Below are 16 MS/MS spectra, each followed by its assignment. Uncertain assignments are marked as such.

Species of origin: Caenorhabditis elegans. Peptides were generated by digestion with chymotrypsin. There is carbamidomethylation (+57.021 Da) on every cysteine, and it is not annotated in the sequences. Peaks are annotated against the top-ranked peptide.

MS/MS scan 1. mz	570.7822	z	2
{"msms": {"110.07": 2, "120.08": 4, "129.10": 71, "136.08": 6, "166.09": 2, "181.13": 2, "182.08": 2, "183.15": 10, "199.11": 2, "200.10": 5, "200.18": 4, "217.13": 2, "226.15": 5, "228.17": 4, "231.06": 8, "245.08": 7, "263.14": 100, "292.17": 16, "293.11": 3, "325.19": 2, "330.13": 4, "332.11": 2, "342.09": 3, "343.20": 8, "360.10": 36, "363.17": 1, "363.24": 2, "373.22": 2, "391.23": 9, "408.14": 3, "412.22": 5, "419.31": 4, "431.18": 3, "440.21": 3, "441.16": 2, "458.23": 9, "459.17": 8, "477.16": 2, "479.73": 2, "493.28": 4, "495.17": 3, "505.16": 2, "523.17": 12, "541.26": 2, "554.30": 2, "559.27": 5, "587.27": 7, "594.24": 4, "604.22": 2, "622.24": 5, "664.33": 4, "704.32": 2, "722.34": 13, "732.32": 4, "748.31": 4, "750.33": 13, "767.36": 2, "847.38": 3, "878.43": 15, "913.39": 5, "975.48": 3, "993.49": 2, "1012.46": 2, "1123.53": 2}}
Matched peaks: 263.14 y2+, 360.10 internal DDE, 292.17 internal YK, 878.43 b7+, 750.33 b6+, 722.34 a6+, 523.17 internal DDEY, 458.23 b4+, 391.23 y3+, 231.06 internal DD, 343.20 b3+, 459.17 internal VDDE, 245.08 internal DE, 587.27 b5+, 136.08 imm. Y, 226.15 internal KP, 559.27 a5+, 913.39 y7+, 732.32 b6-H2O+, 228.17 b2+, 330.13 internal VDD, 200.18 a2+, 120.08 imm. F, 293.11 internal EY, 408.14 internal DEY, 975.48 b8+, 440.21 b4-H2O+, 342.09 internal DDE-H2O, 1012.46 y8+, 554.30 y4+, 325.19 b3-H2O+, 166.09 y1+, 373.22 y3-H2O+, 479.73 b8-NH3++
Rank 1: KVDDEYKPF
Estimated confidence: 99%

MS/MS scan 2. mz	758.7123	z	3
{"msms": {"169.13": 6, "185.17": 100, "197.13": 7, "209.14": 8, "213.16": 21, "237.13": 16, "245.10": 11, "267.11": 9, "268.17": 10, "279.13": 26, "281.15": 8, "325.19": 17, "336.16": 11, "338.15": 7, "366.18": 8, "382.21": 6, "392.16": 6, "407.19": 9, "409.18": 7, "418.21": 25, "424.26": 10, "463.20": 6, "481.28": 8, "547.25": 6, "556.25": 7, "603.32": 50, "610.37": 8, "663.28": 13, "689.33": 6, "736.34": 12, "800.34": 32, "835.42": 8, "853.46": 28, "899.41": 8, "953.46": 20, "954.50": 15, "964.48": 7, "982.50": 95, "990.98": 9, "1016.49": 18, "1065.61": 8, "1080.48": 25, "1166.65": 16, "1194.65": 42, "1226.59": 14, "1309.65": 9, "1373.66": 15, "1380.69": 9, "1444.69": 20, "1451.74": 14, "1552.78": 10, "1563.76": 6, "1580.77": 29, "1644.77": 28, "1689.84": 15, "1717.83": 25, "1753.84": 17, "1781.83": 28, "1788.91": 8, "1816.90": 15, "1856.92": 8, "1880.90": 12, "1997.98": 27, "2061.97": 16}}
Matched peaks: 185.17 a2+, 1194.65 b10+, 1997.98 y17-CH4SO+, 1080.48 y9+, 418.21 y3+, 213.16 b2+, 1016.49 y9-CH4SO+, 2061.97 y17+, 1166.65 a10+, 663.28 internal PM(ox)FAAE, 1856.92 b16+, 366.18 internal EHV, 610.37 internal PERKV, 281.15 y2+, 1065.61 b9+, 338.15 internal AEH, 409.18 internal AAEH, 689.33 y6+, 463.20 internal PM(ox)FA, 392.16 internal PM(ox)F, 547.25 y4+
Rank 1: VIPERKVNEEPM(ox)FAAEHVY
Estimated confidence: 90%

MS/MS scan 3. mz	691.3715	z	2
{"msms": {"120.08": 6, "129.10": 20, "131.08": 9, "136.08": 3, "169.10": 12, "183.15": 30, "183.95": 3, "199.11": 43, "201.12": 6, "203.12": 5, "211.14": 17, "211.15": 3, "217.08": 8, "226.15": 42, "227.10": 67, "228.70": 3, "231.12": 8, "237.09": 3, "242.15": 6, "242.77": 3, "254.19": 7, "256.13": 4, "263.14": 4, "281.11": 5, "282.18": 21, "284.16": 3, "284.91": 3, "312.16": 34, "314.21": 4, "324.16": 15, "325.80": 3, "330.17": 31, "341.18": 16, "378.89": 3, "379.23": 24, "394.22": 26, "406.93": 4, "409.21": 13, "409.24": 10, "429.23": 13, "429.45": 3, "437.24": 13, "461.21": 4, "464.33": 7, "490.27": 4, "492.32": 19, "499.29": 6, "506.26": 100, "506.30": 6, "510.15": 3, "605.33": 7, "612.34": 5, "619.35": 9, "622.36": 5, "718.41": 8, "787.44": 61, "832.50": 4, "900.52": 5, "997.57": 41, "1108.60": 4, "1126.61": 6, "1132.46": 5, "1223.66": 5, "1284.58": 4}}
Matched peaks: 506.26 y4+, 787.44 y7+, 997.57 y9+, 394.22 y7++, 379.23 internal PLPA, 282.18 internal LPA, 492.32 internal PLPAI, 341.18 internal PKD, 324.16 internal PEP, 409.21 y3+, 437.24 internal PEPL, 619.35 y5+, 131.08 a2+, 605.33 internal PEPLPA, 1126.61 y10+, 120.08 imm. F, 499.29 y9++, 900.52 y8+, 622.36 internal PAIPKD, 1223.66 y11+, 612.34 y11++, 281.11 y2+, 1108.60 y10-H2O+, 256.13 b3+
Rank 1: SAPEPLPAIPKDF
Estimated confidence: 99%

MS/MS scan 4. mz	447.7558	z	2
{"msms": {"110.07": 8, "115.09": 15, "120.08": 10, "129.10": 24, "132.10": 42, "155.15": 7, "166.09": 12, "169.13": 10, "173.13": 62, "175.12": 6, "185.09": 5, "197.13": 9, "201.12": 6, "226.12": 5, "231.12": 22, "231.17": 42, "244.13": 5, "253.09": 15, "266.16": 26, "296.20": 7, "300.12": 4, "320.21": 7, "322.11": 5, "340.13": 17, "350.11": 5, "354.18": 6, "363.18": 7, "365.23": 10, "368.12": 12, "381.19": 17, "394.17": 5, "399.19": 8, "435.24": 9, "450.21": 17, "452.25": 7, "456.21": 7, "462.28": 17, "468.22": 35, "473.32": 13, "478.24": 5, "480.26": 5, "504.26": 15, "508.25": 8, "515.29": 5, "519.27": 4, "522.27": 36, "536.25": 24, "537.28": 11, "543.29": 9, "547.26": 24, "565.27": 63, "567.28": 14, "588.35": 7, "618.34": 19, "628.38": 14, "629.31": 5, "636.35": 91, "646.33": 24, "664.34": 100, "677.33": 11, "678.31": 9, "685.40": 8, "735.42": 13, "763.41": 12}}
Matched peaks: 664.34 b6+, 636.35 a6+, 565.27 b5+, 132.10 y1+, 231.17 y2+, 468.22 b4+, 266.16 b2+, 547.26 b5-H2O+, 646.33 b6-H2O+, 340.13 internal HDS, 381.19 b3+, 450.21 b4-H2O+, 735.42 a7+, 763.41 b7+, 537.28 a5+, 110.07 imm. H, 399.19 internal DSPV, 296.20 internal PVV, 363.18 b3-H2O+, 322.11 internal HDS-H2O, 300.12 internal DSP
Rank 1: KHDSPVVL
Estimated confidence: 99%

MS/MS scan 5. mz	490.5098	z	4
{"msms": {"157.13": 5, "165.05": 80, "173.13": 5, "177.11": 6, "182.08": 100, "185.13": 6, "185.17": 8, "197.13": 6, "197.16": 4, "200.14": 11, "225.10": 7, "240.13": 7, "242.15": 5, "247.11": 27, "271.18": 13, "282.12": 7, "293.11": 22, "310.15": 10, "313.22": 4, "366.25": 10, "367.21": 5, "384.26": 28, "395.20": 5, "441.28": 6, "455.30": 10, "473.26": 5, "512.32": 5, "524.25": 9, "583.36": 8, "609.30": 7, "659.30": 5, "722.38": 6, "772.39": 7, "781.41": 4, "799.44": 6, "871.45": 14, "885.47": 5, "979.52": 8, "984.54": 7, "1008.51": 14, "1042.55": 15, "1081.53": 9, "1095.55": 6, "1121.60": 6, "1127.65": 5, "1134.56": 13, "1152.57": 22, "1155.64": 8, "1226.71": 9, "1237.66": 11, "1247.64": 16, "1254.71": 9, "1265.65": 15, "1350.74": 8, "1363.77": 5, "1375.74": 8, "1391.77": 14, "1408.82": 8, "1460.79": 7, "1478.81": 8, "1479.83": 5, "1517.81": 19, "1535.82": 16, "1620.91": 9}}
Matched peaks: 182.08 y1+, 384.26 b4+, 293.11 y2-H2O+, 1517.81 b16-H2O+, 1535.82 b16+, 1042.55 b11+, 1391.77 b14+, 271.18 b3+, 200.14 internal AK, 455.30 b5+, 366.25 b4-H2O+, 1254.71 b13+, 1226.71 a13+, 1155.64 b12+, 583.36 b7+, 1478.81 b15+, 282.12 internal HSG, 1460.79 b15-H2O+, 225.10 internal HS, 185.13 internal IA, 799.44 b9+, 242.15 internal IAG, 1127.65 a12+, 157.13 internal IA-CO, 512.32 b6+, 395.20 internal HSGL, 1363.77 a14+, 313.22 internal AKI, 781.41 b9-H2O+
Rank 1: AAKIAGASEKDIVHSGLEY
Estimated confidence: 99%

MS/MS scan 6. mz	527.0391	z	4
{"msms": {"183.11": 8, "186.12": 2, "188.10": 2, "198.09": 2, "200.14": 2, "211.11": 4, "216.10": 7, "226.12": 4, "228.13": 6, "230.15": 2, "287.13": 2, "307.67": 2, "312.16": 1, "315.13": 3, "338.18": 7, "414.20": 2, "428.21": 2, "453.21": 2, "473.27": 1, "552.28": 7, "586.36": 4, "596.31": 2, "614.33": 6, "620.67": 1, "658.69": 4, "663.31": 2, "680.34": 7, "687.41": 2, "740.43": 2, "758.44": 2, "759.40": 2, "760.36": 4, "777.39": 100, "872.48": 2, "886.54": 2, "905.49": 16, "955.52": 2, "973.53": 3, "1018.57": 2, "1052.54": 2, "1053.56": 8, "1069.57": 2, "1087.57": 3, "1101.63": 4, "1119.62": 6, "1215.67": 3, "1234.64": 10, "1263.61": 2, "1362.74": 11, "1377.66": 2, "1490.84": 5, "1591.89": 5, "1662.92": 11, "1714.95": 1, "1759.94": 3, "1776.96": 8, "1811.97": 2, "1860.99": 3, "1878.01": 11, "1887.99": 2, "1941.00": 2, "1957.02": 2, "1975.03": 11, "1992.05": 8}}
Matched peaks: 777.39 y6+, 905.49 y7+, 1975.03 y17-NH3+, 1878.01 y16+, 1662.92 y14+, 1362.74 y11+, 1234.64 y10+, 1776.96 y15+, 1992.05 y17+, 680.34 y5+, 338.18 y2+, 552.28 y4+, 216.10 internal NT, 228.13 b2+, 1119.62 y9+, 1591.89 y13+, 1490.84 y12+, 760.36 y6-NH3+, 211.11 b2-NH3+, 226.12 internal PQ, 1860.99 y16-NH3+, 1759.94 y15-NH3+, 1087.57 b10+, 287.13 internal TNA, 188.10 internal NT-CO, 200.14 a2+, 1018.57 y8+, 453.21 y3+, 230.15 internal TK, 663.31 y5-NH3+, 198.09 internal NT-H2O, 1069.57 b10-H2O+, 596.31 internal PQVDR, 312.16 b3-NH3+, 473.27 internal TKKD
Rank 1: LNTNATKKDTIKPQVDRY
Estimated confidence: 99%

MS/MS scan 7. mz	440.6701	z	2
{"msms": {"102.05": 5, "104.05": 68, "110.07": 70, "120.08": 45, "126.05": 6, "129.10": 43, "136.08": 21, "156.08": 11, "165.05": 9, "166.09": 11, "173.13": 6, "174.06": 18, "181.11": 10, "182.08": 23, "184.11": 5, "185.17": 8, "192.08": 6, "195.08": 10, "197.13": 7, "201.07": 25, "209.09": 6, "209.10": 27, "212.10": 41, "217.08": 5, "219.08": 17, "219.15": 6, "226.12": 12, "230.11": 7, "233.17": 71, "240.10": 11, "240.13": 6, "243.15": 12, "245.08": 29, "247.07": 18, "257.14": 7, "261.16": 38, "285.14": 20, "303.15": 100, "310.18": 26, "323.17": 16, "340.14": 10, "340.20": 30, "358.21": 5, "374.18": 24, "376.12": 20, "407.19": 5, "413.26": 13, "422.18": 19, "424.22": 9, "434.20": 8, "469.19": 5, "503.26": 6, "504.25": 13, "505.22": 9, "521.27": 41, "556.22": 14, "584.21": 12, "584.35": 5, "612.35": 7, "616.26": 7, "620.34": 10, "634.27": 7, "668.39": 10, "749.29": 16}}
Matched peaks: 303.15 y2+, 110.07 imm. H, 104.05 imm. M, 120.08 imm. F, 374.18 y3+, 376.12 b3+, 285.14 y2-H2O+, 247.07 b2+, 219.08 a2+, 749.29 y6+, 166.09 y1+, 340.14 internal MAH, 505.22 y4+, 634.27 y5+, 616.26 y5-H2O+, 469.19 internal EMAH, 102.05 imm. E
Rank 1: MDEMAHF
Estimated confidence: 99%

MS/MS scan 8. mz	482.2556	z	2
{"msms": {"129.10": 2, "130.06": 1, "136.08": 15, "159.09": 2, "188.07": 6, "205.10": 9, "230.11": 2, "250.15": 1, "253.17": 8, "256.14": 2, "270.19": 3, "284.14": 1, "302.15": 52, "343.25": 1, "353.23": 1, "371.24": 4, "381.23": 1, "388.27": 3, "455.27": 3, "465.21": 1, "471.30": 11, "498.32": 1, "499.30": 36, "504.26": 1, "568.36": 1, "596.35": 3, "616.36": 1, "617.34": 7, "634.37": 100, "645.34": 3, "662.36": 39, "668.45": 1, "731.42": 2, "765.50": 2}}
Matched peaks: 634.37 a5+, 302.15 y2+, 662.36 b5+, 499.30 b4+, 136.08 imm. Y, 471.30 a4+, 205.10 y1+, 253.17 b2-NH3+, 371.24 b3+, 270.19 b2+, 645.34 b5-NH3+, 230.11 internal TQ, 159.09 imm. W, 465.21 y3+, 250.15 b4++, 284.14 y2-H2O+, 353.23 b3-H2O+, 343.25 a3+
Rank 1: LRTQYPW
Estimated confidence: 99%

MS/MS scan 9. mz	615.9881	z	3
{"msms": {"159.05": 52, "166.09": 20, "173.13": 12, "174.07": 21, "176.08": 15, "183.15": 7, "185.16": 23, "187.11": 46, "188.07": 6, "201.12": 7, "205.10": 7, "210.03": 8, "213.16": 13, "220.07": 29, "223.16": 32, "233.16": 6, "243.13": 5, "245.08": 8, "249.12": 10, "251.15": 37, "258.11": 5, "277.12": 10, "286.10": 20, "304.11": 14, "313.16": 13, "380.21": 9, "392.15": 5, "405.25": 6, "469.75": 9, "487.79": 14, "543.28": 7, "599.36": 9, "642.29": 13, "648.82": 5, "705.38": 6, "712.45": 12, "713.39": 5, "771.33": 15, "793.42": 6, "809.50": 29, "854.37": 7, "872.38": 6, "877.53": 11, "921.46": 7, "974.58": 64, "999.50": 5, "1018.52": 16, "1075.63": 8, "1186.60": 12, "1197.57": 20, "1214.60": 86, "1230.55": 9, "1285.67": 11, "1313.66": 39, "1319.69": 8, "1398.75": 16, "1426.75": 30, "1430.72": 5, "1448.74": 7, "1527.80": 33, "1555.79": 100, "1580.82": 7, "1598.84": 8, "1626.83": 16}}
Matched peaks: 974.58 y9+, 251.15 b2+, 223.16 a2+, 166.09 y1+, 771.33 b6+, 487.79 y9++, 642.29 b5+, 877.53 y8+, 380.21 b3-H2O+, 1319.69 y12+, 1075.63 y10+, 854.37 b7-H2O+, 1448.74 y13+, 872.38 b7+, 392.15 internal FED, 1430.72 y13-H2O+
Rank 1: HLFEDETPIVRAGSKF
Estimated confidence: 99%

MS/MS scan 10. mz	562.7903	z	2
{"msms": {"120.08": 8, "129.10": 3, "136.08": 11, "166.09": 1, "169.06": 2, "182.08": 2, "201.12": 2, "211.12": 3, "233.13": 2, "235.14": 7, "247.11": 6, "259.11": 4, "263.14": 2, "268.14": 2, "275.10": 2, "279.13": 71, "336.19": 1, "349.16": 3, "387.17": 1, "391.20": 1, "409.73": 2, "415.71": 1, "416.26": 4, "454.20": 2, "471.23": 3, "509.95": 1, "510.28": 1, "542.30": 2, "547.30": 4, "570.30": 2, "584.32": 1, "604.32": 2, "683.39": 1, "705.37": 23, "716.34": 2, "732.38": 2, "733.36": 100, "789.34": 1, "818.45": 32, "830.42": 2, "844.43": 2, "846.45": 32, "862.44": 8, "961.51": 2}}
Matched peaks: 733.36 b6+, 279.13 y2+, 818.45 a7+, 846.45 b7+, 705.37 a6+, 136.08 imm. Y, 862.44 y7+, 235.14 a2+, 547.30 b4+, 471.23 internal QRGE, 716.34 b6-NH3+, 182.08 y1+, 263.14 b2+, 604.32 b5+, 961.51 y8+, 844.43 y7-H2O+, 391.20 b3+
Rank 1: YVQRGEIPY
Estimated confidence: 99%

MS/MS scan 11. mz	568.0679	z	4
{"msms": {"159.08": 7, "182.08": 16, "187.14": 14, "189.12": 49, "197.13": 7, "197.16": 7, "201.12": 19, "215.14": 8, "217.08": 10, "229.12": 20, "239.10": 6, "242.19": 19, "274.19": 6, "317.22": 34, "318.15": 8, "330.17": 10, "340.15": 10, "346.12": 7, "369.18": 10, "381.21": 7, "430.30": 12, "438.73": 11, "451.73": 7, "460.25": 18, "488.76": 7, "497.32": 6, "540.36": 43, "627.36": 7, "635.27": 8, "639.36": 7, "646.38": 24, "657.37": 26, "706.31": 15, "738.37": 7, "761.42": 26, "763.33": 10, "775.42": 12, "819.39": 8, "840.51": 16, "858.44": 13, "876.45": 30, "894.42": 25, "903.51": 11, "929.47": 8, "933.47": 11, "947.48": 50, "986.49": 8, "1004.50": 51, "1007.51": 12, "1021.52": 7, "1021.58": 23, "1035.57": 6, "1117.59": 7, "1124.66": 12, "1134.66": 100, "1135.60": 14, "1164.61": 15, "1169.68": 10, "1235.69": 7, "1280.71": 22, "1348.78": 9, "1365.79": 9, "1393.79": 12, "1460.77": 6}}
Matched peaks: 189.12 y2+, 317.22 y3+, 657.37 b6+, 646.38 y6+, 1280.71 b12+, 229.12 b2+, 201.12 a2+, 430.30 y4+, 775.42 y7+, 1393.79 b13+, 330.17 internal SEI, 1365.79 a13+, 639.36 b6-H2O+, 346.12 internal ESE, 1035.57 b10-H2O+
Rank 1: EVRGSKPGKNVQLTESEIKGL
Estimated confidence: 99%

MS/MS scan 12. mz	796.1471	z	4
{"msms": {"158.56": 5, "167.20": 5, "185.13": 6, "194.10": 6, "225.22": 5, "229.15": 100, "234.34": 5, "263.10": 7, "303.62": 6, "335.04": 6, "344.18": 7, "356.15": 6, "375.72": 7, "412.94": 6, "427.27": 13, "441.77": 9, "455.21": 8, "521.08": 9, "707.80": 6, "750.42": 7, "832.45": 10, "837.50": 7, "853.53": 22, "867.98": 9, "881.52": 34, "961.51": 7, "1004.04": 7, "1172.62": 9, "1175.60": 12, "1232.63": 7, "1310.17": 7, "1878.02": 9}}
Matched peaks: 229.15 y2+, 881.52 b8+, 853.53 a8+, 832.45 b15++, 867.98 b16++, 455.21 internal PEEV, 344.18 y3+, 375.72 b7-H2O++, 750.42 b7-H2O+, 263.10 internal DF, 356.15 internal PEE
Rank 1: DRKGPLTIPEEVEKAAAAQNNDLDDFDPL
Estimated confidence: 60%

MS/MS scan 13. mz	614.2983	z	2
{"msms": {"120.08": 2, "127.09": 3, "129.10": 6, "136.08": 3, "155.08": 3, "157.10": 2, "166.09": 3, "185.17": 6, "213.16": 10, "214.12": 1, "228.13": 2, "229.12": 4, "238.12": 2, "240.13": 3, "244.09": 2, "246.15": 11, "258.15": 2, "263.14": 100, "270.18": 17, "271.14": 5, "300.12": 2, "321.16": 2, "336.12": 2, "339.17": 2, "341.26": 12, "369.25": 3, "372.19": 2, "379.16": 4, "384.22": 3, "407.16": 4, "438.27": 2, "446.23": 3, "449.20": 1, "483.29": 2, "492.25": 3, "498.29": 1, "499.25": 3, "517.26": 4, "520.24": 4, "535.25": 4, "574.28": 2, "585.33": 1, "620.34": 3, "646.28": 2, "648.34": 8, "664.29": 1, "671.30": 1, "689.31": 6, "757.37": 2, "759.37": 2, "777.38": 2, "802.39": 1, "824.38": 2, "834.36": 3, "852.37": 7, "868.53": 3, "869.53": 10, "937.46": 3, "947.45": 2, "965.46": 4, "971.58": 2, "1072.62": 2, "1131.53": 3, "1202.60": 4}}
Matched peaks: 263.14 y2+, 852.37 b8+, 689.31 b7+, 965.46 b9+, 407.16 internal AGDY, 517.26 b5+, 937.46 a9+, 136.08 imm. Y, 499.25 b5-H2O+, 166.09 y1+, 240.13 internal EK-H2O, 446.23 b4+, 834.36 b8-H2O+, 336.12 internal GDY, 824.38 a8+, 574.28 b6+, 300.12 b3-H2O+, 120.08 imm. F, 372.19 internal KAGD, 947.45 b9-H2O+, 244.09 internal AGD, 258.15 internal EK, 449.20 internal GDYI, 671.30 b7-H2O+
Rank 1: TSEKAGDYIPF
Estimated confidence: 99%

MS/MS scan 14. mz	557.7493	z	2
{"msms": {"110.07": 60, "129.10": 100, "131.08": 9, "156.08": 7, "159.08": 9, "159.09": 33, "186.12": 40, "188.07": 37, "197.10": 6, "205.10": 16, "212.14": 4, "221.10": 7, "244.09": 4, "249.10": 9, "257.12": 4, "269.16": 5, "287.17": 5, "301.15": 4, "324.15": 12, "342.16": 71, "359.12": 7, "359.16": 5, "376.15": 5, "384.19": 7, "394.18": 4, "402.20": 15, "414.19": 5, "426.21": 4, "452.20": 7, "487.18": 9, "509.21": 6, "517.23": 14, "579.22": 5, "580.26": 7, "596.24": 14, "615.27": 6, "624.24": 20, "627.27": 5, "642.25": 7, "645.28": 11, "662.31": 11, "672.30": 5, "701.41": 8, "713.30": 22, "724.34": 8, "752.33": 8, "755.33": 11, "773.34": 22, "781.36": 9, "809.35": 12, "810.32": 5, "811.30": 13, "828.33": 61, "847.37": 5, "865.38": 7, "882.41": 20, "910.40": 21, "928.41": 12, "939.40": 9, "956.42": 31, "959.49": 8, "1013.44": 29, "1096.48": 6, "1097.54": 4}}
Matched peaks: 342.16 y2+, 828.33 y6+, 110.07 imm. H, 186.12 internal GK, 159.09 imm. W, 956.42 y7+, 1013.44 y8+, 773.34 b7+, 713.30 y5+, 910.40 b8+, 882.41 a8+, 205.10 y1+, 402.20 b4+, 517.23 b5+, 811.30 y6-NH3+, 324.15 y2-H2O+, 645.28 b6+, 755.33 b7-H2O+, 487.18 internal DDQQ, 159.08 b2+, 939.40 y7-NH3+, 131.08 a2+, 452.20 y3-H2O+, 359.12 internal DDQ, 384.19 b4-H2O+, 509.21 internal DQQH, 269.16 b3-H2O+, 810.32 y6-H2O+, 359.16 internal KDD, 287.17 b3+, 627.27 b6-H2O+, 257.12 internal QQ, 301.15 internal GKD, 394.18 internal QQH, 244.09 internal DQ
Rank 1: TGKDDQQHW
Estimated confidence: 99%

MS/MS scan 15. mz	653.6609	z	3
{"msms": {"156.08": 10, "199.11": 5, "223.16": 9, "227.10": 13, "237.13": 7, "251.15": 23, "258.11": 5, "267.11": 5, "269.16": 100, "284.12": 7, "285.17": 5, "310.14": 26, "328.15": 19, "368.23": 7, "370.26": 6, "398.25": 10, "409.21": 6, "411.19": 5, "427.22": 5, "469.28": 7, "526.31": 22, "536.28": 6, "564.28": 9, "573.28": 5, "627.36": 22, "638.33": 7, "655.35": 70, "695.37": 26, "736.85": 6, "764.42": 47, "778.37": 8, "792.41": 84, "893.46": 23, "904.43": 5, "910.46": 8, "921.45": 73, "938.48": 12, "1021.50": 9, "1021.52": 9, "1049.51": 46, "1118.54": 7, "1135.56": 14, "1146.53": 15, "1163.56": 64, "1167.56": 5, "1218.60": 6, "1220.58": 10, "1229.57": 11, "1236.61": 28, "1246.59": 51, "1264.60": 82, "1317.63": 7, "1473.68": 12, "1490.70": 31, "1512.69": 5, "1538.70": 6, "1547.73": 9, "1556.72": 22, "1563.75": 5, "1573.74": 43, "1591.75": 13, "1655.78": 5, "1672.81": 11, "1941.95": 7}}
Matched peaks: 269.16 y2+, 792.41 b6+, 1264.60 b10+, 921.45 b7+, 655.35 b5+, 1163.56 b9+, 1246.59 b10-H2O+, 764.42 a6+, 1049.51 b8+, 1573.74 b13-H2O+, 1490.70 b12+, 1236.61 a10+, 310.14 internal TPE-H2O, 695.37 y6+, 251.15 y2-H2O+, 893.46 a7+, 627.36 a5+, 526.31 b4+, 328.15 internal TPE, 1146.53 b9-NH3+, 1135.56 a9+, 227.10 internal PE, 1591.75 b13+, 1473.68 b12-NH3+, 1672.81 b14-H2O+, 398.25 b3+, 1021.50 y9-NH3+, 1021.52 a8+, 564.28 internal PETVH, 910.46 y8+, 368.23 y3+, 237.13 internal VH, 469.28 y4+, 638.33 b5-NH3+, 370.26 a3+, 736.85 b12-H2O++, 285.17 b2+, 904.43 b7-NH3+, 199.11 internal TP, 573.28 b9-H2O++, 1167.56 y10+, 427.22 internal PETV, 258.11 internal QE, 1563.75 a13+, 267.11 internal EH
Rank 1: RQIQEHEQNTPETVHL
Estimated confidence: 99%

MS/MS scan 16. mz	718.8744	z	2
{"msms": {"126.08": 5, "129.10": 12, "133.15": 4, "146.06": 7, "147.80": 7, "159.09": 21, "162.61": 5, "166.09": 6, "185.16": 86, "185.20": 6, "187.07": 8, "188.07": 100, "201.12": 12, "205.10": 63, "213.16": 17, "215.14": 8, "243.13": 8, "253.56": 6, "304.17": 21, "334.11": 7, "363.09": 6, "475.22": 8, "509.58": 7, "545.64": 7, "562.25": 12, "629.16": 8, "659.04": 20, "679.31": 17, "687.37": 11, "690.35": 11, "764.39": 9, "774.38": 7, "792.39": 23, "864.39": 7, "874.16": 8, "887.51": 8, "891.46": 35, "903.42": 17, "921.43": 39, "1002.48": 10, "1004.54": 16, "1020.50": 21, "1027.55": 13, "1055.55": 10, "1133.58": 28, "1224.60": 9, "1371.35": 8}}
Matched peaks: 185.16 a2+, 205.10 y1+, 891.46 b9+, 1133.58 b11+, 304.17 y2+, 159.09 imm. W, 213.16 b2+, 1004.54 b10+, 687.37 b7+, 1224.60 y11+
Rank 1: LVSGSKDGFIEVW
Estimated confidence: 99%